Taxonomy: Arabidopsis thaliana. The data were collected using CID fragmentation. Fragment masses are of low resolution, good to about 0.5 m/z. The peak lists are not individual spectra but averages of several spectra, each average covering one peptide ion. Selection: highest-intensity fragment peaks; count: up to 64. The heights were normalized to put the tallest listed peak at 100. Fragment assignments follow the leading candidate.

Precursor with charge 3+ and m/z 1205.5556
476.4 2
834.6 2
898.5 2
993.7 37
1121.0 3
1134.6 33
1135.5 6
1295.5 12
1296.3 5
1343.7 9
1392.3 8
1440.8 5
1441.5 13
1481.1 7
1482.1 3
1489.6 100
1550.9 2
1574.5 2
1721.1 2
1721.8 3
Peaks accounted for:
mz,ion
834.6,y13²⁺
1295.5,y22²⁺
1343.7,y23²⁺
1392.3,y24²⁺
1440.8,y25²⁺
1489.6,y26²⁺
993.7,y26³⁺
1481.1,b26²⁺
1721.1,b30²⁺
1134.6,y30-H2O³⁺
1721.8,b17-H3PO4
Interpretation: (+28.03)-S(+79.97)TSSS(+79.97)PPPPPPSSSLPQQEQEQDQQQLPLRR
Est. probability: 20%
Not ruled out: (+28.03)-STS(+79.97)SS(+79.97)PPPPPPSSSLPQQEQEQDQQQLPLRR (prob. 20%); (+28.03)-ST(+79.97)SSS(+79.97)PPPPPPSSSLPQQEQEQDQQQLPLRR (prob. 15%); (+28.03)-STSS(+79.97)S(+79.97)PPPPPPSSSLPQQEQEQDQQQLPLRR (prob. 10%)
The fragments leave the site open.